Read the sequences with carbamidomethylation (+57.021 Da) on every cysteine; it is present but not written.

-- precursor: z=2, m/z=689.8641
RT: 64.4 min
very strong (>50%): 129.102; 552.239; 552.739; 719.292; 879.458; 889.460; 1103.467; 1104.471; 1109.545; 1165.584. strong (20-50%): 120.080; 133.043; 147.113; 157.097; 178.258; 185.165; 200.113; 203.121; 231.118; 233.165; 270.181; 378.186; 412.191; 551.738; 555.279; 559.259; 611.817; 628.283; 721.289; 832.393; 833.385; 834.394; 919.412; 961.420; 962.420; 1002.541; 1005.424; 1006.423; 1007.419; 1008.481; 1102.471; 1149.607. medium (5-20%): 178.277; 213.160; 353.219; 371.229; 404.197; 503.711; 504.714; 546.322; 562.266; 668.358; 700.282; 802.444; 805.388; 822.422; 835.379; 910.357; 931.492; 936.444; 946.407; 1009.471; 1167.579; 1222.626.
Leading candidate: (carb)-IITEGFEAAKEK
How sure: 0.80
Not ruled out: none of these, probability 0.20
Observed mass: 1377.714 Da
Annotation:
mz,ion
147.113,y1
546.322,y5
879.458,y8
1109.545,y10
555.279,y10²⁺
1222.626,y11
611.817,y11²⁺
157.097,b1
270.181,b2
371.229,b3
353.219,b3-H2O
129.102,a1
120.080,imm(F)

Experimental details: Species of origin: Mus musculus. Recorded for this sample: material: liver; time: adult; extract: 80S ribosome (monosome) proteins. Digestion protease: trypsin. Acquisition details: instrument Orbitrap Fusion Lumos, fragmentation HCD.